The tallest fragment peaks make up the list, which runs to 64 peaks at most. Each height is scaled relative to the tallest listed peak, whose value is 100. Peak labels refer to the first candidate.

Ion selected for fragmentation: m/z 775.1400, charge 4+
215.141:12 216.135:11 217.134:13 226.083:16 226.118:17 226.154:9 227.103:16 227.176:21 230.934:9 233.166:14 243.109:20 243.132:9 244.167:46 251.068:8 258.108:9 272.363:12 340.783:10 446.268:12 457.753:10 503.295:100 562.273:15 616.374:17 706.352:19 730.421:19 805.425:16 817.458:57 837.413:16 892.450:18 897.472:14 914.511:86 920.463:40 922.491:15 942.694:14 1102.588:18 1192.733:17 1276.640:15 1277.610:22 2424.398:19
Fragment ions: y4 at 446.268, y5 +G at 503.295, y6 +L at 616.374, y7 +N at 730.421, y8 +S at 817.458, y9 +P at 914.511, y9(2+) at 457.753, y9-NH3 at 897.472, y17-H2O(2+) at 920.463, b2-NH3 at 226.118, int. LT at 215.141, int. NQ at 243.109
ID: (carb)-KAGHPFMWNQHLGYVLTC(cam)PSNLGTGLR (about even)

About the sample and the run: The sample analysed here came from Homo sapiens. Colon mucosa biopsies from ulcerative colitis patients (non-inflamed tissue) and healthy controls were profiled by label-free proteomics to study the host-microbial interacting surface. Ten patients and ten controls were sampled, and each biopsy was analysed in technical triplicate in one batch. The sample: material: colon mucosa biopsy (sigmoid); clinical group: ulcerative colitis (non-inflamed tissue); method: nanoLC C18, Q Exactive Plus, positive DDA, label-free. The digest was prepared with trypsin. How were the ions fragmented? By HCD.